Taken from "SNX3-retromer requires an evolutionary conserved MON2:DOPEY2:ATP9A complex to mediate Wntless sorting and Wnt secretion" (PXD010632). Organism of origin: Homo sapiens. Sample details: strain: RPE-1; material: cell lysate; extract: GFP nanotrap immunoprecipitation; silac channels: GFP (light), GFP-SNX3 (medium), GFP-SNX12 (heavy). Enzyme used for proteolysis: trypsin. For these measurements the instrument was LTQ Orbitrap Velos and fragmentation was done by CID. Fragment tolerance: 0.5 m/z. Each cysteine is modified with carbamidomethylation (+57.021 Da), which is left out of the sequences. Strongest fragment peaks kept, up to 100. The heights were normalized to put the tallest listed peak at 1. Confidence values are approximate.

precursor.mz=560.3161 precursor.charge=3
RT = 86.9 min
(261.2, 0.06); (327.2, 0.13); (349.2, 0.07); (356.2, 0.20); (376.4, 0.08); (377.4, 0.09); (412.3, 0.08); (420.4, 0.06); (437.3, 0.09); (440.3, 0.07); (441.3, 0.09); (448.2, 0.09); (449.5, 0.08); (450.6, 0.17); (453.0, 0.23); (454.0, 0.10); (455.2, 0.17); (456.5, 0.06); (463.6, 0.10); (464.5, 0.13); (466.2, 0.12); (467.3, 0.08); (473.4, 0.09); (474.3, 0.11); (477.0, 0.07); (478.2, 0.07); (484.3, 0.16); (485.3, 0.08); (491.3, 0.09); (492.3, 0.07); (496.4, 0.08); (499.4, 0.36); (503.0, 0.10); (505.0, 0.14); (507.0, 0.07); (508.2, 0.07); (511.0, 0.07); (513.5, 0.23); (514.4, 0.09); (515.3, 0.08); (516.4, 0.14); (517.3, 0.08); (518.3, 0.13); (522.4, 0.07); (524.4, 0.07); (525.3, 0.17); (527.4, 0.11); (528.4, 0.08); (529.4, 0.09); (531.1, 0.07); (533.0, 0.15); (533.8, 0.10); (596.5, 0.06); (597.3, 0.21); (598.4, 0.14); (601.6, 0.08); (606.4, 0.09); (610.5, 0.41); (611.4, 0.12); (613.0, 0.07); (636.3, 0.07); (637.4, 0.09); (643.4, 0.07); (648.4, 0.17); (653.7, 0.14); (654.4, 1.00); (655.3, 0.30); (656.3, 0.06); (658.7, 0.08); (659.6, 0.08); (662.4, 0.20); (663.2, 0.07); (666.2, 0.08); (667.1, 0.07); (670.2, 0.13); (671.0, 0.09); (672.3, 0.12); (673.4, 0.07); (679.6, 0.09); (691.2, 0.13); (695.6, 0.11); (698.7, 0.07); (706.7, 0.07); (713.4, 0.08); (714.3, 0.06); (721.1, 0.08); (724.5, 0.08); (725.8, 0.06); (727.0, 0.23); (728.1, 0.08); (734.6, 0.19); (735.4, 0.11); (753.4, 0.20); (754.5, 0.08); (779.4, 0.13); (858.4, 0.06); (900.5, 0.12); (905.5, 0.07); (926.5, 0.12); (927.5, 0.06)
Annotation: 356.2 (y4), 484.3 (y5 +Q), 597.3 (y6 +L), 654.4 (y7 +G), 753.4 (y8 +V), 377.4 (y8^2), 900.5 (y9 +F), 516.4 (y10^2 +M), 679.6 (y13^2 +NVI), 648.4 (b6), 779.4 (b7 +M), 926.5 (b8 +F), 513.5 (b9^2 +V), 662.4 (b12^2 +GLQ), 691.2 (b13^2 +G), 636.3 (y7-18), 637.4 (y7-17), 518.3 (b5-17), 734.6 (b14^2 or y14-18^2), 655.3 (y7 isotope), 754.5 (y8 isotope), 927.5 (b8 isotope)
Best candidate: GK(+8)QNVIMFVGLQGSGK(+8) (prob. 99%)
Modified residues: a heavy SILAC label on K2 and a heavy SILAC label on K16 | Molecular formula: C61[13C]12H123N17[15N]4O21S | Share of listed intensity explained: 34% | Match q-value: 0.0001 | From protein: Signal recognition particle subunit SRP54 (SRP54, P61011) | Neutral mass: 1677.926 Da | Stretches of unproven order: G1-Q3, N4-I6, S14-K16